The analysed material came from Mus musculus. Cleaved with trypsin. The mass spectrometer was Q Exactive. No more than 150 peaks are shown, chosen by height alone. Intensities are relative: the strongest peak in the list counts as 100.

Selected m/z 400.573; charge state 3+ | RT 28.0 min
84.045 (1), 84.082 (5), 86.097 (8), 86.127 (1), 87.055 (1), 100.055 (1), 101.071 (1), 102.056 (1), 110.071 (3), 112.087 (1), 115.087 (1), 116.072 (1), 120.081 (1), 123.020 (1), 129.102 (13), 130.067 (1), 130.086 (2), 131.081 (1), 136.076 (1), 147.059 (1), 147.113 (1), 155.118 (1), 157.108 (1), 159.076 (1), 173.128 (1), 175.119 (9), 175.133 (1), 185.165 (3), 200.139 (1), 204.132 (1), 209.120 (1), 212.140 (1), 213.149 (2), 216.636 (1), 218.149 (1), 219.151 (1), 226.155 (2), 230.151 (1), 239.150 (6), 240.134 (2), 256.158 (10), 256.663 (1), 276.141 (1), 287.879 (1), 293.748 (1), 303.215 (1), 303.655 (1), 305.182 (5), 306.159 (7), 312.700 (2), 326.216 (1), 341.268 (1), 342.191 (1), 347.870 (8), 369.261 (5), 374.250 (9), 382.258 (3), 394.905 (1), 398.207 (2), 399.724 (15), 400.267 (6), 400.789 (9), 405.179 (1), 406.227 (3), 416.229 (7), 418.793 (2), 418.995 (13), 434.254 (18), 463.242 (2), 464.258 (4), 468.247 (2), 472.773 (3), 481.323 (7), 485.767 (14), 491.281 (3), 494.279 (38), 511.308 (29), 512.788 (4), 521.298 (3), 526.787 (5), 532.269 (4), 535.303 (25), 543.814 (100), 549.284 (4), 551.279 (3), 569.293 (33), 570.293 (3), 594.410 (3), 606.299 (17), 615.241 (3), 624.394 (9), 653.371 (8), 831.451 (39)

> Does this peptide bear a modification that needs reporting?
Nope.

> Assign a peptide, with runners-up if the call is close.
1. LVRPKGDKMR (almost certain)

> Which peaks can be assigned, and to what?
543.814 is y_9++ | 831.451 is y_7 | 494.279 is y_8++ | 535.303 is y_9-NH3++ | 434.254 is y_3 | 606.299 is y_5 | 485.767 is y_8-NH3++ | 175.119 is y_1 | 86.097 is immonium L/I | 416.229 is y_7++ | 481.323 is VRPK internal | 306.159 is y_2 | 84.082 is immonium K-NH3 | 369.261 is b_3 | 549.284 is y_4 | 185.165 is a_2 | 594.410 is b_5 | 382.258 is RPK internal | 226.155 is PK internal | 303.655 is y_5++ | 157.108 is y_1-H2O | 326.216 is b_6++ | 341.268 is a_3 | 112.087 is immonium R-NH3 | 209.120 is y_3-NH3++